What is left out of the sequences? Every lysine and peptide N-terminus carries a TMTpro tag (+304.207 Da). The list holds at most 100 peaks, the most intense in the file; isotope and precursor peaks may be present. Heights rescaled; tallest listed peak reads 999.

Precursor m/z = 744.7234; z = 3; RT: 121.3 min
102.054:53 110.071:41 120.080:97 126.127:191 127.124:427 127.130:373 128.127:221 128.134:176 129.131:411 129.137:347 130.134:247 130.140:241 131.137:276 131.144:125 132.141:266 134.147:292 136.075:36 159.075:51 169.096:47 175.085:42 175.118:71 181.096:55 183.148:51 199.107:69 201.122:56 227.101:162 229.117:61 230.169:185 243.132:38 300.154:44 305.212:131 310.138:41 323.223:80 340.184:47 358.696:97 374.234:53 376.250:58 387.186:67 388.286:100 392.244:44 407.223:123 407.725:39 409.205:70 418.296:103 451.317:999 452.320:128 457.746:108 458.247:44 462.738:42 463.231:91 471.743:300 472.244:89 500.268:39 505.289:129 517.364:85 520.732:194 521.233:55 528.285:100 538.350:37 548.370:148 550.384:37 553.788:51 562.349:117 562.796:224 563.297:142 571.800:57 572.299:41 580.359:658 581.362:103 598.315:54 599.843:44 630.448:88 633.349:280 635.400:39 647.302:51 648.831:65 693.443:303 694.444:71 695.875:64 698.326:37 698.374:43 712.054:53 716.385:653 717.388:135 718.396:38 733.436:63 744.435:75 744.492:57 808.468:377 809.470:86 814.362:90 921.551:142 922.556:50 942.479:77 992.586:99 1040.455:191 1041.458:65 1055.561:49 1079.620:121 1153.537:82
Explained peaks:
Imm-E: 102.054
reporter ion: 126.127
reporter ion: 127.124
reporter ion: 127.130
reporter ion: 128.127
reporter ion: 128.134
reporter ion: 129.131
reporter ion: 129.137
reporter ion: 130.134
reporter ion: 130.140
reporter ion: 131.137
reporter ion: 131.144
reporter ion: 132.141
reporter ion: 134.147
internal SA: 159.075
internal PE-CO: 199.107
internal LS: 201.122
internal PE: 227.101
internal LD: 229.117
internal EL: 243.132
internal ALD: 300.154
cleaved tag: 305.212
internal PEL: 340.184
b1: 376.250
internal SALD: 387.186
y1: 451.317
y1 isotope: 452.320
b2: 505.289
y2-H2O: 562.349
y2: 580.359
y2 isotope: 581.362
b3: 633.349
y3: 693.443
y3 isotope: 694.444
b4-H3PO4: 716.385
b4-H3PO4 isotope: 717.388
b4-H3PO4 2nd isotope: 718.396
y4: 808.468
y4 isotope: 809.470
b4: 814.362
y5: 921.551
y5 isotope: 922.556
b6-H3PO4: 942.479
y6: 992.586
b6: 1040.455
b6 isotope: 1041.458
b7-H3PO4: 1055.561
y7: 1079.620
b7: 1153.537
Best candidate: AEQT[Phospho]PELSALDLEK
Match probability: 99%
PTMs: phosphorylation on T4; Formula: C82[13C]14H161N18[15N]4O35P; Bond coverage: 12 of 13; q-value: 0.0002; Order taken from the database: P5-E6

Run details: Sample conditions: fraction: 5. The protease used was trypsin. Fragmentation technique: HCD.